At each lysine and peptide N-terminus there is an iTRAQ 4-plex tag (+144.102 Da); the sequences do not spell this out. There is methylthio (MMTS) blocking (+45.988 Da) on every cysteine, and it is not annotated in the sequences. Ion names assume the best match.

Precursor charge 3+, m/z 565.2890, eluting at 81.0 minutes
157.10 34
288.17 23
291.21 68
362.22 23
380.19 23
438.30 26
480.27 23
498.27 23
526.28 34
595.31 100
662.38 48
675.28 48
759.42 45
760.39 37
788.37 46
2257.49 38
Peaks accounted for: 662.38: y4, 526.28: b3, 675.28: b4, 788.37: b5
Best hit: FSFCLFPSHFK - very high, 99%
Modified residues: only the fixed ones
Explained intensity: 28%
Bond coverage: 4 of 10
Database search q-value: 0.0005
Taxon: Arabidopsis thaliana
Observed mass: 1692.845 Da
Residues whose order the peaks leave open: F1-F3, F6-P7, S8-K11

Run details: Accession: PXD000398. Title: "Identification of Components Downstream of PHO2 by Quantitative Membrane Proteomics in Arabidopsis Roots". The specimen is from Arabidopsis thaliana. Recorded for this sample: material: root; fraction: SCX fraction 48. Enzyme: trypsin. MS used: TripleTOF 5600.